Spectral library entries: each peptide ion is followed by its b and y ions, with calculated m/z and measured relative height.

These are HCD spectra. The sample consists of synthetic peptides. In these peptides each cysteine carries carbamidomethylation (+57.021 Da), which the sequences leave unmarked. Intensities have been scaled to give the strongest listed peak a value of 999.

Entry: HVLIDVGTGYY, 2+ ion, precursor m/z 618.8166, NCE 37
182.081 735 y1
237.135 818 b2
289.668 44 b5++
339.203 76 b6++
345.145 236 y2
350.219 487 b3
367.713 49 b7++
402.166 11 y3
418.237 12 b8++
446.748 15 b9++
463.303 261 b4
503.214 9 y4
578.330 999 b5
677.398 256 b6
734.420 150 b7
835.467 35 b8
892.489 146 b9
1055.552 14 b10

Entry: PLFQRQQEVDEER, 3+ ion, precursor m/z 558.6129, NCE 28
175.119 52 y1
211.144 195 b2
304.162 75 y2
321.690 9 b5++
358.213 28 b3
385.719 11 b6++
433.204 48 y3
449.748 28 b7++
486.271 18 b4
514.270 63 b8++
548.231 53 y4
563.804 24 b9++
594.784 70 y9++
621.317 38 b10++
647.299 57 y5
658.813 158 y10++
732.347 999 y11++
776.342 29 y6
788.889 381 y12++
904.401 14 y7

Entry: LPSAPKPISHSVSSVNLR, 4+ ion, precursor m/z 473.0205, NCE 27
175.119 55 y1
211.144 75 b2
251.161 10 y4++
288.203 38 y2
298.176 14 b3
369.213 15 b4
372.545 24 b11+++
400.223 19 y11+++
402.246 151 y3
405.568 24 b12+++
432.574 77 y12+++
434.579 11 b13+++
499.773 29 y9++
501.314 49 y4
507.623 46 y14+++
531.302 44 y15+++
543.289 233 y10++
558.314 180 b11++
560.313 258 y16+++
588.346 111 y5
592.664 999 y17+++
599.831 27 y11++
607.848 24 b12++
648.357 237 y12++
675.378 370 y6
694.880 24 b14++
712.404 11 y13++
760.931 127 y14++
774.447 62 y7
796.449 31 y15++
839.965 59 y16++
861.479 79 y8

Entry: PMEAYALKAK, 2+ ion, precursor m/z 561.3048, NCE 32
147.113 226 y1
218.150 342 y2
229.101 674 b2
346.245 224 y3
358.143 426 b3
429.180 249 b4
447.258 12 y8++
459.329 132 y4
488.252 57 b9++
512.778 111 y9++
530.366 205 y5
592.244 69 b5
663.281 124 b6
693.429 309 y6
764.466 437 y7
776.365 49 b7
893.509 999 y8
904.460 29 b8
975.497 47 b9
1024.550 548 y9

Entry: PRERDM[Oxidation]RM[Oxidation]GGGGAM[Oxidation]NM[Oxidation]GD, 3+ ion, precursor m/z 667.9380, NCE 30
134.045 27 y1
191.066 75 y2
254.161 57 b2
270.156 22 b4++
327.670 999 b5++
338.102 134 y3
383.204 28 b3
452.145 89 y4
479.238 61 b7++
581.266 181 b9++
702.317 51 b13++
775.835 88 b14++
801.367 122 b6
832.856 95 b15++
1348.475 34 y13

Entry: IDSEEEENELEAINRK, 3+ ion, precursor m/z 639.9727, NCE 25
229.118 232 b2
301.193 4 y5++
316.150 28 b3
365.714 3 y6++
417.257 13 y3
422.256 8 y7++
445.193 13 b4
530.341 9 y4
543.799 15 y9++
574.235 10 b5
601.378 24 y5
608.320 46 y10++
672.841 124 y11++
703.278 3 b6
730.421 24 y6
737.363 252 y12++
801.884 114 y13++
843.505 11 y7
845.400 999 y14++
902.913 679 y15++
1075.406 8 b9
1086.590 4 y9

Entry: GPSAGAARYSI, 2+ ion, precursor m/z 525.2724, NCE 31
132.102 75 y1
155.081 268 b2
219.134 44 y2
242.114 197 b3
313.151 58 b4
369.201 18 y7++
496.762 78 y10++
538.298 59 y4
609.336 179 y5
668.347 30 b8
680.373 233 y6
737.394 999 y7
808.431 515 y8
831.411 49 b9
895.463 777 y9
918.443 30 b10

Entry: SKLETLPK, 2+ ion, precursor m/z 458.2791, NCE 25
147.113 37 y1
216.134 338 b2
244.166 341 y2
329.218 78 b3
357.250 27 y3
414.763 108 y7++
559.309 21 b5
587.340 243 y5
672.393 144 b6
700.424 999 y6
769.445 24 b7

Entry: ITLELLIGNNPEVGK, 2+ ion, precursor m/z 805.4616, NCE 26
147.113 16 y1
204.134 286 y2
215.139 85 b2
303.203 78 y3
328.223 30 b3
432.245 12 y4
457.266 286 b4
464.248 3 y9++
529.298 218 y5
570.350 365 b5
577.332 14 y11++
641.854 3 y12++
643.341 71 y6
683.434 346 b6
698.396 17 y13++
757.384 162 y7
796.518 92 b7
814.405 999 y8
853.539 29 b8
927.489 670 y9
967.582 14 b9
1040.573 379 y10
1081.625 46 b10
1153.658 175 y11
1282.700 80 y12
1307.721 9 b12
1395.784 35 y13
1406.789 22 b13

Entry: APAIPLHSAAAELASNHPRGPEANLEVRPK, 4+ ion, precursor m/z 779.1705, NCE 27
147.113 47 y1
169.097 321 b2
240.134 645 b3
244.166 38 y2
353.218 288 b4
394.227 20 b8++
429.745 26 b9++
465.264 51 b10++
488.276 33 y13+++
499.335 90 y4
533.962 18 y14+++
565.304 125 b12++
600.987 28 y16+++
621.846 31 b13++
624.666 64 y17+++
628.378 54 y5
662.361 64 y18+++
705.375 54 y19+++
729.054 21 y20+++
731.910 221 y13++
776.412 32 y22+++
800.439 100 y14++
805.423 72 y23+++
829.435 39 b25+++
851.109 285 y24+++
857.461 118 y15++
872.449 48 b26+++
888.804 62 y25+++
900.977 249 y16++
921.155 999 y26+++
936.495 263 y17++
958.849 81 y27+++
982.528 76 y28+++
993.037 120 y18++
1057.559 97 y19++
1093.077 121 y20++
1128.596 106 y21++
1129.600 116 b12
1164.114 105 y22++
1207.630 177 y23++